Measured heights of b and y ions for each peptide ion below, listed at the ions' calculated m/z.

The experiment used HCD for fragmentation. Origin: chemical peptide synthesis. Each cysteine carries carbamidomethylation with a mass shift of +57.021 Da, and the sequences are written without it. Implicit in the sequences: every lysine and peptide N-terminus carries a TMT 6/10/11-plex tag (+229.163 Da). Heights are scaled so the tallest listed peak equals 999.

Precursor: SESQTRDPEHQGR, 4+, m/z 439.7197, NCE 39
-----
517.259:999 = b(7) 2+
360.199:729 = y(3)
630.307:490 = b(9) 2+
497.258:410 = y(4)
232.140:320 = y(2)
249.133:290 = y(4) 2+
362.180:210 = y(6) 2+
626.300:180 = y(5)
459.746:170 = b(6) 2+
175.119:160 = y(1)
723.353:90 = y(6)
565.786:80 = b(8) 2+
698.836:60 = b(10) 2+
533.277:40 = b(3)
548.268:40 = y(9) 2+
-----

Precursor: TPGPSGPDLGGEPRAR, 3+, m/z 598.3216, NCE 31
-----
428.243:999 = y(8) 2+
331.218:737 = b(1)
250.159:639 = y(4) 2+
938.478:442 = b(8)
726.398:328 = b(6)
731.873:279 = y(15) 2+
175.119:213 = y(1)
485.292:213 = b(3)
669.377:164 = b(5)
742.395:164 = y(7)
499.310:147 = y(4)
855.480:82 = y(8)
534.283:65 = y(10) 2+
683.347:65 = y(14) 2+
685.374:65 = y(6)
1294.648:65 = b(12)
246.156:49 = y(2)
343.191:49 = y(6) 2+
654.836:49 = y(13) 2+
1051.562:49 = b(9)
371.701:33 = y(7) 2+
562.794:33 = y(11) 2+
628.353:33 = y(5)
774.404:33 = b(14) 2+
809.923:33 = b(15) 2+
1108.584:16 = b(10)
-----

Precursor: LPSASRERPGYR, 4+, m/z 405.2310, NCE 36
-----
343.254:999 = b(1)
425.890:509 = y(11) 3+
492.257:380 = y(4)
175.119:240 = y(1)
638.331:200 = y(11) 2+
527.339:190 = b(3)
395.204:110 = y(3)
324.682:90 = y(5) 2+
389.204:80 = y(6) 2+
246.632:70 = y(4) 2+
376.223:60 = b(8) 3+
338.182:40 = y(2)
589.805:40 = y(10) 2+
427.581:30 = b(10) 3+
481.935:30 = b(11) 3+
598.376:30 = b(4)
364.528:20 = y(9) 3+
421.258:20 = b(6) 2+
440.307:20 = b(2)
485.780:20 = b(7) 2+
546.289:20 = y(9) 2+
340.849:10 = y(8) 3+
393.539:10 = y(10) 3+
510.770:10 = y(8) 2+
777.400:10 = y(6)
-----

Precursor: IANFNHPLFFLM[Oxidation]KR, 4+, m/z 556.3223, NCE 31
-----
648.889:999 = y(8) 2+
789.446:651 = b(5)
463.756:247 = b(6) 2+
528.334:157 = b(3)
675.403:157 = b(4)
543.820:146 = y(6) 2+
432.928:123 = y(8) 3+
600.362:112 = y(7) 2+
717.418:79 = y(9) 2+
926.505:79 = b(6)
478.614:56 = y(9) 3+
642.359:45 = b(9) 2+
343.254:34 = b(1)
414.291:34 = b(2)
470.286:34 = y(5) 2+
715.893:34 = b(10) 2+
175.119:22 = y(1)
772.435:22 = b(11) 2+
774.440:22 = y(10) 2+
516.629:11 = y(10) 3+
683.390:11 = b(13) 3+
-----

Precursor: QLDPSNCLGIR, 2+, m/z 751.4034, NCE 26
-----
916.467:999 = y(8)
586.340:929 = b(3)
358.229:150 = b(1)
1144.578:90 = y(10)
175.119:80 = y(1)
471.313:70 = b(2)
1031.494:70 = y(9)
1214.604:40 = b(9)
1327.688:30 = b(10)
884.468:20 = b(6)
1044.498:20 = b(7)
1157.582:20 = b(8)
345.224:10 = y(3)
458.309:10 = y(4)
770.425:10 = b(5)
-----

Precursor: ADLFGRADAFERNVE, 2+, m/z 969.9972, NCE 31
-----
762.384:999 = y(13) 2+
864.421:726 = y(7)
1075.573:454 = b(8)
416.234:272 = b(2)
517.273:182 = y(4)
789.915:182 = b(12) 2+
846.936:182 = b(13) 2+
896.471:182 = b(14) 2+
-----

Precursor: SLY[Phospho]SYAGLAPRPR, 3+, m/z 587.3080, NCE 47
-----
430.286:999 = b(2)
272.172:539 = y(2)
317.202:539 = b(1)
673.316:500 = b(3)
760.348:440 = b(4)
175.119:360 = y(1)
525.326:270 = y(4)
263.166:180 = y(4) 2+
298.685:160 = y(5) 2+
596.363:160 = y(5)
923.411:150 = b(5)
766.468:140 = y(7)
383.738:120 = y(7) 2+
419.256:120 = y(8) 2+
1051.470:120 = b(7)
837.505:100 = y(8)
994.448:80 = b(6)
355.227:60 = y(6) 2+
500.788:60 = y(9) 2+
544.304:50 = y(10) 2+
1087.601:50 = y(10)
709.447:40 = y(6)
1000.569:40 = y(9)
-----

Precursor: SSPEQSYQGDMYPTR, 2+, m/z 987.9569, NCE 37
-----
667.323:999 = y(5)
317.202:470 = b(1)
404.234:360 = b(2)
373.219:340 = y(3)
1308.591:310 = b(10)
1571.679:310 = y(13)
175.119:300 = y(1)
630.330:260 = b(4)
758.388:210 = b(5)
536.283:190 = y(4)
1217.526:150 = y(10)
1345.584:150 = y(11)
845.420:120 = b(6)
1008.484:120 = b(7)
1130.494:110 = y(9)
1658.712:90 = y(14)
839.372:80 = y(7)
967.430:70 = y(8)
1193.564:70 = b(9)
-----

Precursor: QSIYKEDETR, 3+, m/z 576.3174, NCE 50
-----
175.119:999 = y(1)
445.261:420 = b(2)
405.209:360 = y(3)
276.167:340 = y(2)
358.229:320 = b(1)
558.345:190 = b(3)
520.236:100 = y(4)
721.408:100 = b(4)
649.279:50 = y(5)
661.871:40 = b(7) 2+
539.837:20 = b(5) 2+
-----

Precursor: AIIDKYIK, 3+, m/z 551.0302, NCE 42
-----
301.207:999 = b(1)
505.344:889 = y(4) 2+
414.291:789 = b(2)
642.402:769 = b(4)
376.276:719 = y(1)
489.360:430 = y(2)
652.423:360 = y(3)
581.865:300 = b(6) 2+
619.400:290 = y(6) 2+
527.375:250 = b(3)
675.942:250 = y(7) 2+
500.334:210 = b(5) 2+
562.858:140 = y(5) 2+
638.407:140 = b(7) 2+
1124.708:60 = y(5)
-----

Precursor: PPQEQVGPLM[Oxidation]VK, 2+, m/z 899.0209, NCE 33
-----
376.276:999 = y(1)
908.504:589 = b(6)
809.435:500 = b(5)
681.377:450 = b(4)
475.344:350 = y(2)
889.538:300 = y(6)
965.525:280 = b(7)
552.334:180 = b(3)
1175.662:130 = b(9)
327.223:110 = b(1)
622.380:110 = y(3)
988.606:90 = y(7)
1116.665:60 = y(8)
1470.819:40 = y(11)
1322.698:30 = b(10)
-----

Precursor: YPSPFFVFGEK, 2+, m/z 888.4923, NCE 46
-----
393.234:999 = b(1)
376.276:539 = y(1)
562.340:450 = y(3)
709.408:410 = y(4)
577.318:220 = b(3)
505.318:140 = y(2)
490.286:130 = b(2)
808.477:120 = y(5)
821.440:100 = b(5)
955.545:60 = y(6)
968.508:50 = b(6)
1102.613:20 = y(7)
1199.666:20 = y(8)
-----

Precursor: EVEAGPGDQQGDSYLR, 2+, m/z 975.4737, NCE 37
-----
538.298:999 = y(4)
359.213:899 = b(1)
587.324:879 = b(3)
966.464:719 = y(8)
658.361:450 = b(4)
458.281:430 = b(2)
715.382:420 = b(5)
175.119:410 = y(1)
984.484:380 = b(8)
1363.624:200 = y(13)
1292.587:190 = y(12)
1235.565:150 = y(11)
869.457:110 = b(7)
1492.666:100 = y(14)
1591.735:100 = y(15)
1412.649:90 = b(12)
710.347:80 = y(6)
1112.542:80 = b(9)
288.203:70 = y(2)
451.266:60 = y(3)
838.405:60 = y(7)
618.286:40 = y(11) 2+
653.325:40 = y(5)
1081.491:40 = y(9)
1138.512:40 = y(10)
1775.828:40 = b(15)
1240.601:30 = b(10)
812.435:20 = b(6)
1499.681:20 = b(13)
1297.622:10 = b(11)
-----

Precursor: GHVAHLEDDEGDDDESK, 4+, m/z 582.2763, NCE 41
-----
463.308:999 = y(2)
594.356:619 = b(4)
366.211:559 = b(5) 2+
602.301:529 = b(9) 2+
376.276:519 = y(1)
523.319:330 = b(3)
424.251:270 = b(2)
544.788:210 = b(8) 2+
592.350:210 = y(3)
487.274:180 = b(7) 2+
731.415:180 = b(5)
422.753:160 = b(6) 2+
666.823:90 = b(10) 2+
707.377:80 = y(4)
752.847:60 = b(12) 2+
695.333:50 = b(11) 2+
232.158:40 = y(2) 2+
287.192:40 = b(1)
401.870:40 = b(9) 3+
844.499:40 = b(6)
262.163:30 = b(3) 2+
297.682:30 = b(4) 2+
810.360:30 = b(13) 2+
363.528:20 = b(8) 3+
867.874:20 = b(14) 2+
212.629:10 = b(2) 2+
822.404:10 = y(5)
973.542:10 = b(7)
-----